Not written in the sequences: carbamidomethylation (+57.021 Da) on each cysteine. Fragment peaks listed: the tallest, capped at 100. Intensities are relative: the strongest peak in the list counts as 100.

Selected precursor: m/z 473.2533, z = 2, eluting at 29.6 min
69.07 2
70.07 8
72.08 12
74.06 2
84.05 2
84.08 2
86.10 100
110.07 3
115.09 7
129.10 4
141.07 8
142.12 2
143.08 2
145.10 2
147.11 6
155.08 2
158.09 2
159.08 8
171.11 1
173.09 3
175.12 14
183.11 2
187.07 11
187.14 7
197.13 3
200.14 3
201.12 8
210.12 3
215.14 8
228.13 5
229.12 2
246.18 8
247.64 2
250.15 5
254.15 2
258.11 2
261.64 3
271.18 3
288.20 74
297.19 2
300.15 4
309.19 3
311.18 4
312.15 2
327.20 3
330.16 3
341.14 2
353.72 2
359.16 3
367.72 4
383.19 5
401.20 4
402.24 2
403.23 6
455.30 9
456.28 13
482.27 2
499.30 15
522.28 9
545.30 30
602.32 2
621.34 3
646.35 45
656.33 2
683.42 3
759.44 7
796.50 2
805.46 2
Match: ADITAADIR
Probability: 0.99
Modifications: none; Calculated monoisotopic mass: 944.4927 Da; Error: -0.7 ppm; Intensity explained: 69%; Cleavages seen: 6 of 8; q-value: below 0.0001; Taxon: Frankia alni; Precursor neutral mass: 944.492 Da; Stretches of unproven order: A1-D2
Matched peaks:
| m/z | ion |
|---|---|
| 74.06 | Imm-T |
| 86.10 | Imm-L/I |
| 115.09 | int AA-28 |
| 143.08 | int AA |
| 145.10 | int TA-28 |
| 155.08 | int TA-18 |
| 158.09 | y1-17 |
| 159.08 | a2 |
| 173.09 | int TA |
| 175.12 | y1 |
| 187.07 | b2 |
| 187.14 | int IT-28 |
| 197.13 | int IT-18 |
| 201.12 | int DI-28 |
| 215.14 | int IT |
| 229.12 | int DI |
| 258.11 | int AAD |
| 271.18 | y2-17 |
| 288.20 | y2 |
| 300.15 | b3 |
| 312.15 | int DIT-18 |
| 330.16 | int DIT |
| 359.16 | int TAAD |
| 383.19 | b4-18 |
| 401.20 | b4 |
| 403.23 | y3 |
| 545.30 | y5 |
| 646.35 | y6 |
| 759.44 | y7 |

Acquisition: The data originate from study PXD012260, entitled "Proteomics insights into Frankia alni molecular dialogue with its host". The material is from Frankia alni ACN14a. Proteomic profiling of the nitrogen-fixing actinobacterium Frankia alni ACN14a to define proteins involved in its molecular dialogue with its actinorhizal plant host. Experimental condition: strain: ACN14a. Cleavage enzyme: trypsin. MS instrument: Q Exactive.